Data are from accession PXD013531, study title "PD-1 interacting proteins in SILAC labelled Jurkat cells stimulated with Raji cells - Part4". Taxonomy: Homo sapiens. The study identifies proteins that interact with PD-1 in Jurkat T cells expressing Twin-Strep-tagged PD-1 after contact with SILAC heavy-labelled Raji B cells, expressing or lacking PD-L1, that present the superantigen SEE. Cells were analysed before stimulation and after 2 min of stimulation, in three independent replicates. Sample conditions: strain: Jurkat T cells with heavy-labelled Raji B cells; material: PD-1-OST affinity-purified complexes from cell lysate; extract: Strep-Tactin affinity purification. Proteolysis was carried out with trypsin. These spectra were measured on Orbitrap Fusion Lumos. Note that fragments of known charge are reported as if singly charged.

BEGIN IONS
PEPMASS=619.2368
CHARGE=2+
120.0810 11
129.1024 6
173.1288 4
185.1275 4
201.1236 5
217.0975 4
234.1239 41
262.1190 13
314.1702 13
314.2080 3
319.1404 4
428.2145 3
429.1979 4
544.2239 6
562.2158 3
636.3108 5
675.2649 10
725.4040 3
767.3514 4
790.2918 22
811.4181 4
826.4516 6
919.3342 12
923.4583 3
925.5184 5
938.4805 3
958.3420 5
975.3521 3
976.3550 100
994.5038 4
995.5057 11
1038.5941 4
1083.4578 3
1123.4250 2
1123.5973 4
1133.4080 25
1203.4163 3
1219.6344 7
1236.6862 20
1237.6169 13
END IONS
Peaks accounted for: y1 (185.1275); y2 (314.1702); y3 (429.1979); y4 (544.2239); y5 (675.2649); y6 (790.2918); y7 (919.3342); y8 (976.3550); y9 (1123.4250); y9^2 (562.2158); b2 (262.1190); b3 (319.1404); y8-18 (958.3420); a2 (234.1239); F immonium (120.0810)
Suggested sequence: NFGEDMDDER(+10) (prob. 99%)
Calculated mass: 1236.4592 Da
Intensity explained: 62%
Bonds covered: 9 of 9
Observed mass: 1236.459 Da
Residues the ladder does not order: none